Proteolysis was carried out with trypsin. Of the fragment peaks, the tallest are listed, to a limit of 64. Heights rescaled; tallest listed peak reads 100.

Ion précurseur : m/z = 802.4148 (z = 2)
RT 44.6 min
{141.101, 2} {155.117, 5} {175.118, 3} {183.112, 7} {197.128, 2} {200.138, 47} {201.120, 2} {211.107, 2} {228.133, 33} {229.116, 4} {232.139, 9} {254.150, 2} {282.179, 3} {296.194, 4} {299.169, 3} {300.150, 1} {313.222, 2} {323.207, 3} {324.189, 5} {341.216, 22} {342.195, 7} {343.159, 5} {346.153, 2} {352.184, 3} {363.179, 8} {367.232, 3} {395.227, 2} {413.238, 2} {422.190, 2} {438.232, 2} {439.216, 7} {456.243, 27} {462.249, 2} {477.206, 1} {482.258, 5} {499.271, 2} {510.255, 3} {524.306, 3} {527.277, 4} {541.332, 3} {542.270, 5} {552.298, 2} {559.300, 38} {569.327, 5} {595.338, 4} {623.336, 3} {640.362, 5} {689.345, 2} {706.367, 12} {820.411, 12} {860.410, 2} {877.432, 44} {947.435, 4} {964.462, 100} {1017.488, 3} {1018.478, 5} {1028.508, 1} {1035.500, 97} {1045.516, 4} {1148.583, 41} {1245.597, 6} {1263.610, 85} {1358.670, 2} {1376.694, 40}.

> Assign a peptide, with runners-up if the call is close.
1) NLLDLASGNFPVMGR (99%)

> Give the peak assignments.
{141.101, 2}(?) {155.117, 5}(?) {175.118, 3}(y1) {183.112, 7}(?) {197.128, 2}(int PV) {200.138, 47}(a2) {201.120, 2}(?) {211.107, 2}(b2-NH3) {228.133, 33}(b2) {229.116, 4}(int LD) {232.139, 9}(y2) {254.150, 2}(?) {282.179, 3}(?) {296.194, 4}(?) {299.169, 3}(?) {300.150, 1}(?) {313.222, 2}(a3) {323.207, 3}(b3-H2O) {324.189, 5}(b3-NH3) {341.216, 22}(b3) {342.195, 7}(?) {343.159, 5}(?) {346.153, 2}(y3-NH3) {352.184, 3}(?) {363.179, 8}(y3) {367.232, 3}(?) {395.227, 2}(?) {413.238, 2}(int LDLA) {422.190, 2}(?) {438.232, 2}(b4-H2O) {439.216, 7}(y8^2+) {456.243, 27}(b4) {462.249, 2}(y4) {477.206, 1}(?) {482.258, 5}(?) {499.271, 2}(?) {510.255, 3}(?) {524.306, 3}(?) {527.277, 4}(?) {541.332, 3}(a5) {542.270, 5}(y5-NH3) {552.298, 2}(b5-NH3) {559.300, 38}(y5) {569.327, 5}(b5) {595.338, 4}(?) {623.336, 3}(b6-NH3) {640.362, 5}(b6) {689.345, 2}(y6-NH3) {706.367, 12}(y6) {820.411, 12}(y7) {860.410, 2}(y8-NH3) {877.432, 44}(y8) {947.435, 4}(y9-NH3) {964.462, 100}(y9) {1017.488, 3}(y10-H2O) {1018.478, 5}(y10-NH3) {1028.508, 1}(b10-NH3) {1035.500, 97}(y10) {1045.516, 4}(?) {1148.583, 41}(y11) {1245.597, 6}(y12-H2O) {1263.610, 85}(y12) {1358.670, 2}(?) {1376.694, 40}(y13).

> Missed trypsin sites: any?
No site was missed.

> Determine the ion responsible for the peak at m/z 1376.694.
The ion observed at m/z 1376.694 is y13. It represents the last 13 residues (LDLASGNFPVMGR), charge 1+.

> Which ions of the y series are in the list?
y1, y2, y3, y4, y5, y6, y7, y8, y9, y10, y11, y12 and y13.

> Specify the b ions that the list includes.
b2, b3, b4, b5 and b6.